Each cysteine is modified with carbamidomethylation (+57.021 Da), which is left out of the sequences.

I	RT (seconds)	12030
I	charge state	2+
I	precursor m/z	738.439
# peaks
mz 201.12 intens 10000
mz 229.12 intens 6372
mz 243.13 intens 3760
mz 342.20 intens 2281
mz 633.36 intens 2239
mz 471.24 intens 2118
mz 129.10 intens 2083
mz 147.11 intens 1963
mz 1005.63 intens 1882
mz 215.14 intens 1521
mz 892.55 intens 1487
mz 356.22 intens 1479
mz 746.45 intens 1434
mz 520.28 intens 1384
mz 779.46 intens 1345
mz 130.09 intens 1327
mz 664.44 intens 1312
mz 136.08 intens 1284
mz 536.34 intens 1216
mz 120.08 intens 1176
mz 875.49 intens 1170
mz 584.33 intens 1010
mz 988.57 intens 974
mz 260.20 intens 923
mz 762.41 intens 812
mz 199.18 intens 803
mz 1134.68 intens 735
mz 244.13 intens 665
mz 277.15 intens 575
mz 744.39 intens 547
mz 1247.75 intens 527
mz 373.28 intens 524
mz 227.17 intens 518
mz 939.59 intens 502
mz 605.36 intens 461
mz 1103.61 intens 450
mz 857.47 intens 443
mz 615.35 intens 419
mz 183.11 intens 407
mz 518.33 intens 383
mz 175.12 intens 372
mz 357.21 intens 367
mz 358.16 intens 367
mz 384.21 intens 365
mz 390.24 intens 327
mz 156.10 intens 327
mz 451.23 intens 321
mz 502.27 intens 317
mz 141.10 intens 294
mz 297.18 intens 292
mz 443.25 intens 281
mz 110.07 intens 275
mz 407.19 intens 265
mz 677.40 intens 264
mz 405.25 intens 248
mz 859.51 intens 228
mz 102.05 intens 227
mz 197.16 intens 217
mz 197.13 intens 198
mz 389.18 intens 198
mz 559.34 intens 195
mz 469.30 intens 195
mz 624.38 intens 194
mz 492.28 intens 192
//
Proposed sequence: DILELIDKYLIK - confident
Share of listed intensity explained: 78% | Bonds covered: 10 of 11 | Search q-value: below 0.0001 | Protein: 14-3-3 epsilon (Q9U491) | Position in protein: 99-110
Explained peaks: y1 147.11, y2 260.20, y3 373.28, y4 536.34, y5 664.44, y6 779.46, y6^2 390.24, y7 892.55, y8 1005.63, y9 1134.68, y10 1247.75, y10^2 624.38, b2 229.12, b3 342.20, b4 471.24, b5 584.33, b9 1103.61, y1-18 129.10, y1-17 130.09, y4-18 518.33, a2 201.12, a4 443.25, int. IL-28 199.18, int. LE-28 215.14, int. IL 227.17, int. LE 243.13, int. DK 244.13, int. YL 277.15, int. ILE 356.22, int. IDK 357.21, int. KYL 405.25, int. DKY 407.19, int. ILEL 469.30, int. IDKY 520.28, Imm-E 102.05, Imm-Y 136.08

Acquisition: Source species: Schistosoma mansoni. Recorded for this sample: material: male posterior third (back end); time: adult, 45 days after mouse infection; sex: male. The protein sample was treated with trypsin for digestion.